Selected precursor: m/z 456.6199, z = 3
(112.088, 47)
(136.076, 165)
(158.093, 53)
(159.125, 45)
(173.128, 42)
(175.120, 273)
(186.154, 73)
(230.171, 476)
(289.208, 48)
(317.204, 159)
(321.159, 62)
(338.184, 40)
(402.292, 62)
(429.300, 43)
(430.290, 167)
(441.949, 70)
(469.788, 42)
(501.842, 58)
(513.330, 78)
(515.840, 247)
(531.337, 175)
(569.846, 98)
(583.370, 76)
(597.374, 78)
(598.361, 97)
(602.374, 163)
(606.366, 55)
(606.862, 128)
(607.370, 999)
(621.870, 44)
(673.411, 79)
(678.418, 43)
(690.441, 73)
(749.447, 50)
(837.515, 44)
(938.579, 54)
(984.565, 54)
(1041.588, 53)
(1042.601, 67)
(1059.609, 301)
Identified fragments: y1+ (175.120) | y2+ (338.184) | y5+ (837.515) | y6++ (469.788) | b1+ (317.204) | b2+ (430.290) | b3+ (531.337) | b4+ (602.374) | b5+ (673.411) | b6++ (515.840) | b7++ (597.374) | y1-NH3+ (158.093) | y2-NH3+ (321.159) | y3-NH3+ (678.418) | b3-H2O+ (513.330) | a1+ (289.208) | a2+ (402.292) | R-NH3 immonium (112.088) | Y immonium (136.076) | cleaved tag (230.171)
Assignment: [+229.1629]-SITAAK[+229.1629]YR (near certain)
PTMs: a TMT 6/10/11-plex tag on the N-terminus and a TMT 6/10/11-plex tag on K6 | Elemental formula: C56[13C]8H108N14[15N]2O16 | Precursor error: +2.9 ppm | Intensity explained: 50% | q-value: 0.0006 | Measured neutral mass: 1366.838 Da

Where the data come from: The study's record names Homo sapiens and Rattus norvegicus. enzyme=Arg-C. Instrument: Orbitrap Fusion Lumos (fragmentation by HCD).